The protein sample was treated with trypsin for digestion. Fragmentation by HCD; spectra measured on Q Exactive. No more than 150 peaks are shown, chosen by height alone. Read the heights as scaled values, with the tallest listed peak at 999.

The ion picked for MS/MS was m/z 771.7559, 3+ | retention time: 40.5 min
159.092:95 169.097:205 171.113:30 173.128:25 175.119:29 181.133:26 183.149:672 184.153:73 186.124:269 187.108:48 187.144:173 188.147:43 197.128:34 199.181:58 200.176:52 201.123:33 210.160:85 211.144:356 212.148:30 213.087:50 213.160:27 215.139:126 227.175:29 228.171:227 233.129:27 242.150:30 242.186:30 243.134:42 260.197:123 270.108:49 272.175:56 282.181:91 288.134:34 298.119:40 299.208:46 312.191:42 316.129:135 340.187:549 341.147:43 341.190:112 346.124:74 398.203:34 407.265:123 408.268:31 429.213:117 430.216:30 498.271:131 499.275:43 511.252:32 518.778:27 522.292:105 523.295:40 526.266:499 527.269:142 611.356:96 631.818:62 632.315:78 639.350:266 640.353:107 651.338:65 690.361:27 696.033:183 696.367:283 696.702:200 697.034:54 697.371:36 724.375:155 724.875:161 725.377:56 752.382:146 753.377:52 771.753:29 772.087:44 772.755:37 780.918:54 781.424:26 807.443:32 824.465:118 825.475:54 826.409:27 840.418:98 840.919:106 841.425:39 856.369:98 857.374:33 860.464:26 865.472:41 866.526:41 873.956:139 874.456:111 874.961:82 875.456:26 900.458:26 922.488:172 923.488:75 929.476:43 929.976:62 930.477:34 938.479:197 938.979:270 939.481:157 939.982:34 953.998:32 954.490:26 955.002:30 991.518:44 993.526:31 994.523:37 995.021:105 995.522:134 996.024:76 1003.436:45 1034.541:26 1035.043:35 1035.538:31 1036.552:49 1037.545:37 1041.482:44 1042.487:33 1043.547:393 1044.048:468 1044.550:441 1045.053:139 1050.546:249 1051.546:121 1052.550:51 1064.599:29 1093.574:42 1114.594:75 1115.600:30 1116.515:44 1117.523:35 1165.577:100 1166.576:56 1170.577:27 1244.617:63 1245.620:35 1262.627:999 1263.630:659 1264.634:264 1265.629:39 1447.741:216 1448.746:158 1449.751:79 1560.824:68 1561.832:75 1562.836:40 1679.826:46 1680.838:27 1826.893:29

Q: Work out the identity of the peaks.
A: y2 +IK (260.197), y3 +F (407.265), y4 +D (522.292), y5 +E (651.338), y6 +T (752.382), y7 +L (865.472), y8 +G (922.488), y9 +A (993.526), y10 +G (1050.546), y11 +D (1165.577), y12 +P (1262.627), y12 2+ (631.818), y13 +K[Carbamidomethyl] (1447.741), y13 2+ (724.375), y14 +I (1560.824), y14 2+ (780.918), y15 2+ +W (873.956), y16 2+ +E (938.479), y17 2+ +L (995.021), y18 2+ +P (1043.547), y18 3+ (696.033), b2 +KV (228.171), b17 2+ (953.998), y2-H2O (242.186), y12-H2O (1244.617), y16-H2O 2+ (929.476), y18-H2O 2+ (1034.541), b2-H2O (210.160), b2-NH3 (211.144), a2 (200.176), precursor 3+ (771.753), int. GL (171.113), int. LT-CO (187.144), int. VP (197.128), int. PD (213.087), int. LT (215.139), int. AGL (242.150), int. LE (243.134), int. PDG (270.108), int. EW-CO (288.134), int. EW-H2O (298.119), int. IK[Carbamidomethyl] (299.208), int. EW (316.129), int. PLE (340.187), int. PDGA (341.147), int. TED (346.124), int. K[Carbamidomethyl]PD (398.203), int. LEW (429.213), int. PDGAGL (511.252), int. PLEW (526.266), int. PLEWI (639.350), int. PLEWIK[Carbamidomethyl] (824.465), imm. W (159.092), int. LT-CO isotope (188.147), b2-NH3 isotope (212.148), int. PLE isotope (341.190), y3 isotope (408.268), int. LEW isotope (430.216), y4 isotope (523.295), int. PLEW isotope (527.269), y12 2+ isotope (632.315), int. PLEWI isotope (640.353), y18 3+ isotope (696.367), y18 3+ 2nd isotope (696.702), y18 3+ 3rd isotope (697.034), y13 2+ isotope (724.875), y13 2+ 2nd isotope (725.377), precursor 3+ isotope (772.087), y14 2+ isotope (781.424), int. PLEWIK[Carbamidomethyl] isotope (825.475), y15 2+ isotope (874.456), y15 2+ 2nd isotope (874.961), y15 2+ 3rd isotope (875.456), y8 isotope (923.488), y16-H2O 2+ isotope (929.976), y16-H2O 2+ 2nd isotope (930.477), y16 2+ isotope (938.979), y16 2+ 2nd isotope (939.481), y16 2+ 3rd isotope (939.982), y9 isotope (994.523), y17 2+ isotope (995.522), y17 2+ 2nd isotope (996.024), y18-H2O 2+ isotope (1035.043), y18-H2O 2+ 2nd isotope (1035.538), y18 2+ isotope (1044.048), y18 2+ 2nd isotope (1044.550), y18 2+ 3rd isotope (1045.053), y10 isotope (1051.546), y10 2nd isotope (1052.550), y11 isotope (1166.576), y12-H2O isotope (1245.620), y12 isotope (1263.630), y12 2nd isotope (1264.634), y12 3rd isotope (1265.629), y13 isotope (1448.746), y13 2nd isotope (1449.751), y14 isotope (1561.832), y14 2nd isotope (1562.836)

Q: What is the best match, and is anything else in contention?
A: KVPLEWIK[Carbamidomethyl]PDGAGLTEDFIK (confidence 90%)